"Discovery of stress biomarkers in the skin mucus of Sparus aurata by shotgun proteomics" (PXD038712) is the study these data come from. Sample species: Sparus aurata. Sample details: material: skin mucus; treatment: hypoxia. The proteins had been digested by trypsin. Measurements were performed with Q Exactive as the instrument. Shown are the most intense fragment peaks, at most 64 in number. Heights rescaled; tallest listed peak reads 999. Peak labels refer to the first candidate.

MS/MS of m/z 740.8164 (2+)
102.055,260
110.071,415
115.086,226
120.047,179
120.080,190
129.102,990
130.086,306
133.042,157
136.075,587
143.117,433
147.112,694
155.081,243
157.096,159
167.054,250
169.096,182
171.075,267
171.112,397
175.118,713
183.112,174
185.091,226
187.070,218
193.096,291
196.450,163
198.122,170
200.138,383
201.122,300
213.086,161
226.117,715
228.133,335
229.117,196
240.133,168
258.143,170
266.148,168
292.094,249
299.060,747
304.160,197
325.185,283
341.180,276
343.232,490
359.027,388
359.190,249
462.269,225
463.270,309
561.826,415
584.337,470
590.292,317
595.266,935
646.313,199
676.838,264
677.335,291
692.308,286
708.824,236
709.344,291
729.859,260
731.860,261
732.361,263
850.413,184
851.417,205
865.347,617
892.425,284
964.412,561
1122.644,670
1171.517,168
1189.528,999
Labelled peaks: y1+ = 147.112, y3+ = 343.232, y5+ = 590.292, y7+ = 865.347, y8+ = 964.412, y10+ = 1189.528, y10++ = 595.266, b3+ = 292.094, y1-H2O+ = 129.102, y1-NH3+ = 130.086, y10-H2O+ = 1171.517, int PQV = 325.185, imm(C(cam)) = 133.042
Interpretation: SGM[+15.9949]PQVC[+57.0215]DSC[+57.0215]PVK
Assignment confidence: 99%
Competing matches: n/a
Modified residues: oxidation on M3, carbamidomethylation on C7 and carbamidomethylation on C10
Precursor error: +1.8 ppm
Intensity explained: 31%
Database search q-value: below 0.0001
Protein's organism: Sparus aurata
Measured neutral mass: 1479.618 Da
Order not shown by the fragments: S1-M3, P4-Q5, C7-D8, S9-C10, P11-V12